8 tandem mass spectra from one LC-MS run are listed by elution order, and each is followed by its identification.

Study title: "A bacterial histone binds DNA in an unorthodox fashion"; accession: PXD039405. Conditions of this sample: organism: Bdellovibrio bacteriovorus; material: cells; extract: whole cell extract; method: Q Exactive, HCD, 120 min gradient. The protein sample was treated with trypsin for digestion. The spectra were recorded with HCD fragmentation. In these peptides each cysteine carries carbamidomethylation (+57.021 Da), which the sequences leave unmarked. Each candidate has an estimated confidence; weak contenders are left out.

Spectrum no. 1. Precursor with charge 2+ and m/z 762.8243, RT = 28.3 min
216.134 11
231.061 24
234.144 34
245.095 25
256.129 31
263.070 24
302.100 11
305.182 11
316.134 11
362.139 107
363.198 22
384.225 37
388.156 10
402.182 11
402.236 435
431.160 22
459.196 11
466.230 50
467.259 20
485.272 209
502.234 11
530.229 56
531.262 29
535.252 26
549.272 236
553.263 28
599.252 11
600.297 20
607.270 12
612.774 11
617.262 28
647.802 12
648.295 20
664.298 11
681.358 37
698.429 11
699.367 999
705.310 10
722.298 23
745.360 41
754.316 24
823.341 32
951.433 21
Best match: DDATGNKTDEDSTR
Match confidence: 90%
Elemental formula: C57H93N19O30; From protein: Major outer membrane protein (Bd0427, Q6MQN4); Protein positions: 299-312; Species: Bdellovibrio bacteriovorus
Labelled peaks: 231.061 is b2+, 302.100 is b3+, 363.198 is y3+, 402.182 is b8++, 607.270 is y5+, 647.802 is y12++, 705.310 is y13++, 722.298 is y6+, 754.316 is precursor-NH3++, 823.341 is y7+, 951.433 is y8+

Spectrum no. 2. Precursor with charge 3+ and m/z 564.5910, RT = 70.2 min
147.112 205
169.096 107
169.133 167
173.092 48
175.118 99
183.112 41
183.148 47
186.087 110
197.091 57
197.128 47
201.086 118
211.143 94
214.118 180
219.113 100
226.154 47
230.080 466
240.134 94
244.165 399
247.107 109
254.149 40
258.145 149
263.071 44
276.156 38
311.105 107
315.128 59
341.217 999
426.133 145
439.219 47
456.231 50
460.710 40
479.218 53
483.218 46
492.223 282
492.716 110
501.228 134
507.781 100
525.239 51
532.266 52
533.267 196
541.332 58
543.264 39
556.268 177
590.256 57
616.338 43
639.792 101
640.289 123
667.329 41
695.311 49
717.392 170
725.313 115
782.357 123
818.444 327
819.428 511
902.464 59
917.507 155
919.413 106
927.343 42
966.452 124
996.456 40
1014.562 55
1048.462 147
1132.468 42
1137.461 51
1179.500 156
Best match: VNAEVMEHDDLYEK
Match confidence: 99%
Elemental formula: C72H110N18O27S; From protein: Serine aminopeptidase S33 domain-containing protein (Bd0878, Q6MPH6); Protein positions: 394-407; Species: Bdellovibrio bacteriovorus
Labelled peaks: 147.112 is y1+, 197.091 is b2-NH3+, 214.118 is b2+, 258.145 is y2-H2O+, 276.156 is y2+, 439.219 is y3+, 590.256 is y9++, 639.792 is y10++, 640.289 is y10++ isotope, 667.329 is y5+, 695.311 is y11-H2O++, 782.357 is y6+, 919.413 is y7+, 1048.462 is y8+, 1179.500 is y9+
Another precursor seems to contribute: YM[Oxidation]DYSLPPK, charge 2, m/z 565.27; its peaks: 244.165 is y2+, 311.105 is b2+, 341.217 is y3+, 426.133 is b3+, 541.332 is y5+, 819.428 is y7+

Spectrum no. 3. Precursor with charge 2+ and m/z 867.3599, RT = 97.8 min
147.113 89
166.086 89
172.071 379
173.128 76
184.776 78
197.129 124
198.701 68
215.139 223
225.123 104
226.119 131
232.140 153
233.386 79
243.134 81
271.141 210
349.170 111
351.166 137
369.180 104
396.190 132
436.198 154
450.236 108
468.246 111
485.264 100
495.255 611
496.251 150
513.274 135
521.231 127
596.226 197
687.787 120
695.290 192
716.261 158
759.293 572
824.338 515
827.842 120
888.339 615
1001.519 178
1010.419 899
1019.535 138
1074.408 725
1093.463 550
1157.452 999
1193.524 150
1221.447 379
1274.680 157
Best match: ELGNVM[Oxidation]WEYCGM[Oxidation]GR
Match confidence: 99%
Elemental formula: C72H108N20O24S3; From protein: succinate dehydrogenase (sdhA, Q6MRQ0); Protein positions: 506-519; Species: Bdellovibrio bacteriovorus
Labelled peaks: 215.139 is a2+, 225.123 is b2-H2O+, 232.140 is y2+, 243.134 is b2+, 271.141 is internal-GNV, 396.190 is b4-H2O+, 436.198 is y4+, 495.255 is b5-H2O+, 513.274 is b5+, 596.226 is y5+, 695.290 is y6-CH4SO+, 759.293 is y6+, 824.338 is y7-CH4SO+, 888.339 is y7+, 1010.419 is y8-CH4SO+, 1074.408 is y8+, 1157.452 is y9-CH4SO+, 1221.447 is y9+

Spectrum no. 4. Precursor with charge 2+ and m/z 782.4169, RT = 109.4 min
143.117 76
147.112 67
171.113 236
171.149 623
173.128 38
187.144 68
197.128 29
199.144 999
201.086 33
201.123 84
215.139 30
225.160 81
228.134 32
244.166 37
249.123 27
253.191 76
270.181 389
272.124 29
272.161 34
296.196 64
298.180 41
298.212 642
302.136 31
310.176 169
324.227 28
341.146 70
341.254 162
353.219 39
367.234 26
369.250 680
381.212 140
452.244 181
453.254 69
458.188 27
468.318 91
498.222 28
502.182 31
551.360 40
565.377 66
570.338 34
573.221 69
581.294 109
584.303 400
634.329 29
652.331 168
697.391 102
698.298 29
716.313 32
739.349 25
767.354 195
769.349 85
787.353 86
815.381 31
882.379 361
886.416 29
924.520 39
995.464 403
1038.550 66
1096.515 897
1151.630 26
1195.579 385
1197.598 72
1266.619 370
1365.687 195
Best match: VVVAVTLDDAEAAYK
Match confidence: 99%
Elemental formula: C70H114N16O24; From protein: Flagellar motor protein MotB (motB, Q6MIX5); Protein positions: 223-237; Species: Bdellovibrio bacteriovorus
Labelled peaks: 143.117 is internal-VA-CO, 147.112 is y1+, 171.113 is internal-VA, 171.149 is a2+, 173.128 is internal-VT-CO, 187.144 is internal-TL-CO, 197.128 is internal-TL-H2O, 199.144 is b2+, 201.086 is internal-AE, 201.123 is internal-VT, 215.139 is internal-TL, 270.181 is internal-VVA, 272.124 is internal-AEA, 272.161 is internal-AVT, 298.212 is b3+, 310.176 is y2+, 341.254 is a4+, 369.250 is b4+, 381.212 is y3+, 452.244 is y4+, 468.318 is b5+, 551.360 is b6-H2O+, 581.294 is y5+, 652.331 is y6+, 767.354 is y7+, 882.379 is y8+, 995.464 is y9+, 1096.515 is y10+, 1195.579 is y11+, 1266.619 is y12+, 1365.687 is y13+

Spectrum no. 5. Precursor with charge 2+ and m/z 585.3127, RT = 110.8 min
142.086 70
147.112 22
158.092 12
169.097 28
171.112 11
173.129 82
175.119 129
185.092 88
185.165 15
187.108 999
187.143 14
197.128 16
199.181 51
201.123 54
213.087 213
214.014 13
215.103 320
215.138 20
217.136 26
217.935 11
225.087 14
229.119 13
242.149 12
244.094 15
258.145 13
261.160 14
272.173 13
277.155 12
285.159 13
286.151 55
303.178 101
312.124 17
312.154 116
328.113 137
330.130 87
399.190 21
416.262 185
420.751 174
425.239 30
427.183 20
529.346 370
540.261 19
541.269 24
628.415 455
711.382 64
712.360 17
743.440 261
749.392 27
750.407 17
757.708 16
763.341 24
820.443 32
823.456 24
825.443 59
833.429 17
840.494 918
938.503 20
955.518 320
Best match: DVDPDVLLQR
Match confidence: 99%
Elemental formula: C50H84N14O18; From protein: Lipoprotein (B9G79_10020, A0A1Z3N8T4); Protein positions: 313-322; Species: Bdellovibrio bacteriovorus
Labelled peaks: 158.092 is y1-NH3+, 175.119 is y1+, 185.092 is internal-DP-CO, 187.108 is a2+, 213.087 is internal-DP, 215.103 is b2+, 242.149 is internal-LQ, 286.151 is y2-NH3+, 303.178 is y2+, 312.154 is internal-VDP, 328.113 is internal-DPD, 330.130 is b3+, 399.190 is a4+, 416.262 is y3+, 420.751 is y7++, 425.239 is internal-PDVL, 427.183 is b4+, 529.346 is y4+, 628.415 is y5+, 743.440 is y6+, 840.494 is y7+, 938.503 is y8-NH3+, 955.518 is y8+

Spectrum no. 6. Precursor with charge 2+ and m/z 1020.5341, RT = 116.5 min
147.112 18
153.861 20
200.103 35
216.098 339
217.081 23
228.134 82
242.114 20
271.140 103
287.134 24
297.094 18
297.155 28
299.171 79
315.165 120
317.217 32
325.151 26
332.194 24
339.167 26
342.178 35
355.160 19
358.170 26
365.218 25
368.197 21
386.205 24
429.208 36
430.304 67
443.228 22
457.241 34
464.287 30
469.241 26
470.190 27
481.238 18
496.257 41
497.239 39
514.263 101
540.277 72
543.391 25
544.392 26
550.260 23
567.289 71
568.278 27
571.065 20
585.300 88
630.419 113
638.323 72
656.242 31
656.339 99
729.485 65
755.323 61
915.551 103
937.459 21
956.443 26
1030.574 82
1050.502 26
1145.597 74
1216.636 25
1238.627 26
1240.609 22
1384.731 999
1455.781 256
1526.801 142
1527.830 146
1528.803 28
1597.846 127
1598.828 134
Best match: SQVQAAAPAADDGEVSLLGLK
Match confidence: 99%
Elemental formula: C87H146N24O32; From protein: DNA-binding response regulator PhoB (phoB, Q6MP48); Protein positions: 115-135; Species: Bdellovibrio bacteriovorus
Labelled peaks: 147.112 is y1+, 200.103 is internal-QA, 216.098 is b2+, 228.134 is internal-QV, 271.140 is internal-QAA, 297.155 is b3-H2O+, 299.171 is internal-VQA, 315.165 is b3+, 317.217 is y3+, 342.178 is internal-QAAA, 355.160 is internal-PAAD, 430.304 is y4+, 443.228 is b4+, 470.190 is internal-PAADD, 496.257 is b5-H2O+, 497.239 is b5-NH3+, 514.263 is b5+, 543.391 is y5+, 567.289 is b6-H2O+, 568.278 is b6-NH3+, 585.300 is b6+, 630.419 is y6+, 638.323 is b7-H2O+, 656.339 is b7+, 729.485 is y7+, 915.551 is y9+, 1030.574 is y10+, 1145.597 is y11+, 1216.636 is y12+, 1384.731 is y14+, 1455.781 is y15+, 1526.801 is y16+, 1597.846 is y17+

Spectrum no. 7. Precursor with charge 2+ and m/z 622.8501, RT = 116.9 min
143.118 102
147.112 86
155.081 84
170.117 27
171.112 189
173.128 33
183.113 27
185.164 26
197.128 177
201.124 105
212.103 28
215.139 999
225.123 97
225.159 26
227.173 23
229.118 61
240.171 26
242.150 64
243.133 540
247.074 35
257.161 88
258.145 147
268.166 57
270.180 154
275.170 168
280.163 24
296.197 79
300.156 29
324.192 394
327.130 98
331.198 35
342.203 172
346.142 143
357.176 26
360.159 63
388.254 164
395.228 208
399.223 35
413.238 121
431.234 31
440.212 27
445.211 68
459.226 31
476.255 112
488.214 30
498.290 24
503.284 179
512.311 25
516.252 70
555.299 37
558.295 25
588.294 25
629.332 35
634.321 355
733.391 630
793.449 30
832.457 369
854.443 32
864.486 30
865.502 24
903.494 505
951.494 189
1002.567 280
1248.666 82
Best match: EIVAVVMDLQK
Match confidence: 99%
Elemental formula: C55H97N13O17S; From protein: General secretion pathway protein GspK (B9G79_10930, A0A1Z3NDF9); Protein positions: 333-343; Species: Bdellovibrio bacteriovorus
Labelled peaks: 143.118 is internal-VA-CO, 147.112 is y1+, 171.112 is internal-VA, 201.124 is internal-DL-CO, 215.139 is a2+, 225.123 is b2-H2O+, 229.118 is internal-DL, 242.150 is internal-LQ, 243.133 is b2+, 247.074 is internal-MD, 257.161 is y2-H2O+, 258.145 is y2-NH3+, 270.180 is internal-VAV, 275.170 is y2+, 324.192 is b3-H2O+, 342.203 is b3+, 346.142 is internal-VMD, 357.176 is internal-DLQ, 360.159 is internal-MDL, 388.254 is y3+, 395.228 is b4-H2O+, 413.238 is b4+, 445.211 is internal-VVMD, 459.226 is internal-VMDL, 488.214 is internal-MDLQ, 503.284 is y4+, 512.311 is b5+, 634.321 is y5+, 733.391 is y6+, 832.457 is y7+, 903.494 is y8+, 1002.567 is y9+

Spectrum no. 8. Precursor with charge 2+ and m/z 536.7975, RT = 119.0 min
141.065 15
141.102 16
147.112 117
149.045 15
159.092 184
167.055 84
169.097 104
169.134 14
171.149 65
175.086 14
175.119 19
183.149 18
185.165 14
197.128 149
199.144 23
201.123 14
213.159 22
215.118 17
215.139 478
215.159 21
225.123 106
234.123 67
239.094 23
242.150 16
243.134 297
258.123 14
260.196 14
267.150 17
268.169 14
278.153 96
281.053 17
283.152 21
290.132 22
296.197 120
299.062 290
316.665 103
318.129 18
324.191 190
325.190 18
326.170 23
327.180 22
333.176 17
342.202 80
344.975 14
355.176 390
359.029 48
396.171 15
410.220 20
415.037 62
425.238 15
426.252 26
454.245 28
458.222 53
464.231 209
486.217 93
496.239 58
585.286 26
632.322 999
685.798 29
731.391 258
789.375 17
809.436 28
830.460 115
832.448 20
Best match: ELVVPAWMK
Match confidence: 99%
Elemental formula: C51H81N11O12S; From protein: Fumarylacetoacetase-like C-terminal domain-containing protein (B9G79_12510, A0A1Z3NA27); Protein positions: 43-51; Species: Bdellovibrio bacteriovorus
Labelled peaks: 141.102 is internal-PA-CO, 147.112 is y1+, 159.092 is Imm-W, 169.097 is internal-PA, 169.134 is internal-VP-CO, 171.149 is internal-VV-CO, 185.165 is internal-LV-CO, 197.128 is internal-VP, 199.144 is internal-VV, 213.159 is internal-LV, 215.139 is a2+, 225.123 is b2-H2O+, 243.134 is b2+, 258.123 is internal-AW, 278.153 is y2+, 290.132 is internal-WM-CO, 296.197 is internal-VVP, 316.665 is y5++, 318.129 is internal-WM, 324.191 is b3-H2O+, 342.202 is b3+, 355.176 is internal-PAW, 454.245 is internal-VPAW, 464.231 is y3+, 486.217 is internal-PAWM, 632.322 is y5+, 731.391 is y6+, 830.460 is y7+